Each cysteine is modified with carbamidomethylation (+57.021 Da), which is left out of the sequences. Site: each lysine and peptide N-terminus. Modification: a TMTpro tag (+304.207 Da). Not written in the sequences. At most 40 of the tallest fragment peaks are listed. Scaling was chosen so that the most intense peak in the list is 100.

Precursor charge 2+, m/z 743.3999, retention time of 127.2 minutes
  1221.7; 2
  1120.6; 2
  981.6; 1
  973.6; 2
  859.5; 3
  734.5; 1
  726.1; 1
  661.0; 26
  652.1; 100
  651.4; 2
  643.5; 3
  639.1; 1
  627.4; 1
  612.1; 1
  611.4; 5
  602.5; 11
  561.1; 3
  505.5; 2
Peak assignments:
ion	m/z
b_6	859.5
b_7	973.6
b_8	1120.6
b_9	1221.7
Suggested sequence: EASGPINFTVF
Posterior probability: 0.90
Precursor error: +1.1 ppm; Matched intensity: 5%; Bonds covered: 4 of 10; Neutral mass: 1484.785 Da; Specificity: one end was not made by the enzyme; Order taken from the database: E1-I6, V10-F11

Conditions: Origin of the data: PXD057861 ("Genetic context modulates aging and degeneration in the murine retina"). This one is from Mus musculus. The enzyme used for digestion was trypsin. Acquisition details: instrument Orbitrap Eclipse, fragmentation CID. Fragment masses are of low resolution, good to about 0.5 m/z.